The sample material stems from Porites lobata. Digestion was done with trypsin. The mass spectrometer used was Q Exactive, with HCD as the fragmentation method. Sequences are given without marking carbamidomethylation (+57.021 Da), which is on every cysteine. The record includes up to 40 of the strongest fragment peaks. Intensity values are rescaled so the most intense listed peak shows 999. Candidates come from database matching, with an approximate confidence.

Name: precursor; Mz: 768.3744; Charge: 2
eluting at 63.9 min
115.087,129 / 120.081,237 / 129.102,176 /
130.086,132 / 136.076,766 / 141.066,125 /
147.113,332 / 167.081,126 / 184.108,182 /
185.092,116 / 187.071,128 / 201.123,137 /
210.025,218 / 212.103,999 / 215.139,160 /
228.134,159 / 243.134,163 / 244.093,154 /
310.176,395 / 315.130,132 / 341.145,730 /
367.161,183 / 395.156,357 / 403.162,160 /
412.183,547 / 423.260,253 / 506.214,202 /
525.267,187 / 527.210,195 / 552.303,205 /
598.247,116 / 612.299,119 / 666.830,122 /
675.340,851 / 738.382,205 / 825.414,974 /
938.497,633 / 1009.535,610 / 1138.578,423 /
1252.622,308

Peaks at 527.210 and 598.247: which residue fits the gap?
The match is alanine (A): gap 71.037, residue mass 71.037.

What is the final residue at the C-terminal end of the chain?
The residue is lysine (K).

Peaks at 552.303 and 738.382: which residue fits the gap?
gap=186.079; residue=tryptophan (W); residue mass=186.079

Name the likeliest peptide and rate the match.
ADPNEAISWELYK (99%)

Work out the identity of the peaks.
y(1)-H2O = 129.10, y(1)-NH3 = 130.09, immonium Y = 136.08, y(1) = 147.11, int. PN-CO = 184.11, b(2) = 187.07, int. IS = 201.12, int. PN = 212.10, int. EL-CO = 215.14, int. EL = 243.13, int. NE = 244.09, y(2) = 310.18, int. NEA = 315.13, int. PNE = 341.15, int. SWE = 403.16, int. PNEA = 412.18, y(3) = 423.26, int. PNEAI = 525.27, b(5) = 527.21, y(4) = 552.30, b(6) = 598.25, int. PNEAIS = 612.30, y(11)-NH3++ = 666.83, y(11)++ = 675.34, y(5) = 738.38, y(6) = 825.41, y(7) = 938.50, y(8) = 1009.54, y(9) = 1138.58, y(10) = 1252.62

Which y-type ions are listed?
y1, y2, y3, y4, y5, y6, y7, y8, y9, y10 and y11.

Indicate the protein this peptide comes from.
EF-hand domain-containing protein (PLOB_00003382, A0ABN8Q7S8), residues 144 to 156.